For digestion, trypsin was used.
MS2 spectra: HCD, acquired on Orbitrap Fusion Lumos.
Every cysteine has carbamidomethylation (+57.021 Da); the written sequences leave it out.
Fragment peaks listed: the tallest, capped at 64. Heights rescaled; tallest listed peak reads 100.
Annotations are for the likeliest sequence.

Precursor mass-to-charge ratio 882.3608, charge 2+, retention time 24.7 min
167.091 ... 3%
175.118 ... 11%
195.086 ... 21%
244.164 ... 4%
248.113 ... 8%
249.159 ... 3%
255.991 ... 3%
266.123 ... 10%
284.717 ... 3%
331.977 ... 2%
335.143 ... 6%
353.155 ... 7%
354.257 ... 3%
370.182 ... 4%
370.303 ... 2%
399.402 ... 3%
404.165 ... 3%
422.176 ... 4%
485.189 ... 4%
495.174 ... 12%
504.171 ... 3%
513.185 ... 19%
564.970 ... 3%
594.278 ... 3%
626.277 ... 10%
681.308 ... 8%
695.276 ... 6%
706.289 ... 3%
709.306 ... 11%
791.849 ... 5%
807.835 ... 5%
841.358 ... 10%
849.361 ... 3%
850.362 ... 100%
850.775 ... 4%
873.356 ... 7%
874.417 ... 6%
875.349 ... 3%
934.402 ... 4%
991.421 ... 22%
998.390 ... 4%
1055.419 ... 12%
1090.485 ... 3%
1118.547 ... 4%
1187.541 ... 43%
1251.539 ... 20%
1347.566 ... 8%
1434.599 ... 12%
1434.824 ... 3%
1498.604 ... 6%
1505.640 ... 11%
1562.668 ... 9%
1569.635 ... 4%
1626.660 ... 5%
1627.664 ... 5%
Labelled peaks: 175.118 y1 +R; 695.276 y6; 998.390 y9 +M[Oxidation]GV; 1055.419 y10 +G; 1251.539 y12 +PV; 626.277 y12^2; 706.289 y13^2 +C; 1498.604 y14 +S; 1569.635 y15 +A; 1626.660 y16 +G; 195.086 b2 +HG; 266.123 b3 +A; 353.155 b4 +S; 513.185 b5 +C; 709.306 b7 +PV; 934.402 y9-CH4SO; 991.421 y10-CH4SO; 1090.485 y11-CH4SO; 1187.541 y12-CH4SO; 594.278 y12-CH4SO^2; 1347.566 y13-CH4SO; 1434.599 y14-CH4SO; 1505.640 y15-CH4SO; 1562.668 y16-CH4SO; 248.113 b3-H2O; 335.143 b4-H2O; 495.174 b5-H2O; 849.361 b9-CH4SO; 167.091 a2; 485.189 a5; 681.308 a7; 850.362 precursor-CH4SO^2; 873.356 precursor-H2O^2; 1627.664 y16+i
Putative peptide: HGASCPVGM[Oxidation]GVSCSADR
Confidence: 99%
PTMs: oxidation on M9 | Chemical formula: C67H110N24O26S3 | Error: -6.5 ppm | Matched intensity: 84% | Backbone bonds with an ion: 9 of 16 | Precursor neutral mass: 1762.707 Da